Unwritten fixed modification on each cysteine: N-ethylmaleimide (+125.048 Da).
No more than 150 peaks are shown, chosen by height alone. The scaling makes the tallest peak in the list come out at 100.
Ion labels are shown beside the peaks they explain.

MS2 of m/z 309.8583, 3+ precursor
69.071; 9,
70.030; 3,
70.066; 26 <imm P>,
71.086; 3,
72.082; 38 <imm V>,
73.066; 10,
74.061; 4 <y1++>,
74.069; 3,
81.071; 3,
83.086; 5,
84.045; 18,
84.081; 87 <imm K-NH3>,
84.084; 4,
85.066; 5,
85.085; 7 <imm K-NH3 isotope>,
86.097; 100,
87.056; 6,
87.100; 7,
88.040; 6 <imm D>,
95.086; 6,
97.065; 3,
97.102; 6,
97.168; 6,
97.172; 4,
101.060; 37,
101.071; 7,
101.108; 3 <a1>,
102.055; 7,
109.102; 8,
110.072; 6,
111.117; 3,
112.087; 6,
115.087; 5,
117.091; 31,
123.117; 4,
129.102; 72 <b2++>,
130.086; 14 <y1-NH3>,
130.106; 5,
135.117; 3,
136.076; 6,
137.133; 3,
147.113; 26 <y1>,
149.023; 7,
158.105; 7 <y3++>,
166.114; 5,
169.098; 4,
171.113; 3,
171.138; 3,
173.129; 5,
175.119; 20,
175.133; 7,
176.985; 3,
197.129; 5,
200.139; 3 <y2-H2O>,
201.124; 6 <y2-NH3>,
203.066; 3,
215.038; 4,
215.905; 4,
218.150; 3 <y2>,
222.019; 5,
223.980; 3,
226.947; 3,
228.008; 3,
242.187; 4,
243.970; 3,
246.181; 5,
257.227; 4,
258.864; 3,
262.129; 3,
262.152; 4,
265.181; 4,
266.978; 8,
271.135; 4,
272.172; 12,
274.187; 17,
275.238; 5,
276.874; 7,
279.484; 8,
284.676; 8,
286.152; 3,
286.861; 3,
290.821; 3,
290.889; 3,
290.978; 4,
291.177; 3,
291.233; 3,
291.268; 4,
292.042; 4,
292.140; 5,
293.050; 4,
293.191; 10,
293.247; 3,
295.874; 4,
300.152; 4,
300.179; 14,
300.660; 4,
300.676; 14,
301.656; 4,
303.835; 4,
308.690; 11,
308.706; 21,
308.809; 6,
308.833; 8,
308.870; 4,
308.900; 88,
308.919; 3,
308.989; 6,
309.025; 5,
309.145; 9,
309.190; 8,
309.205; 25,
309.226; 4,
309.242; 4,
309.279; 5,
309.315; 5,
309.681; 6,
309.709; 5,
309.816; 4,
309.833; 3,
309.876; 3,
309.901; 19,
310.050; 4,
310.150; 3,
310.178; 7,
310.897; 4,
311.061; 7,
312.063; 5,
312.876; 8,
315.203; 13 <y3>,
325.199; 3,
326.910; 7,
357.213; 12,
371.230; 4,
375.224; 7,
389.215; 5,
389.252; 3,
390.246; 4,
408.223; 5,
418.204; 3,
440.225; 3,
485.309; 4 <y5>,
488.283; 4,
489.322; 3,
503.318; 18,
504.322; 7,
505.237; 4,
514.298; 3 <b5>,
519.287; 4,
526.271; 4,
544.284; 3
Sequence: KKDAAVPAK, probability 95%
Theoretical neutral mass: 926.5549 Da
Share of listed intensity explained: 24%
Cleavages seen: 6 of 8
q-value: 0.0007
Protein match: Chromatin assembly factor 1, p180 subunit (Caf1-180, Q9W3D1)
Residues: 14-22
Species: Drosophila melanogaster
Neutral mass: 926.553 Da

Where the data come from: The material is from Drosophila melanogaster. Experimental condition: strain: S2R+; material: cells; genotype: control knockdown (lacZ dsRNA). The peptides result from digestion with trypsin. Fragmentation by HCD; spectra measured on Q Exactive Plus.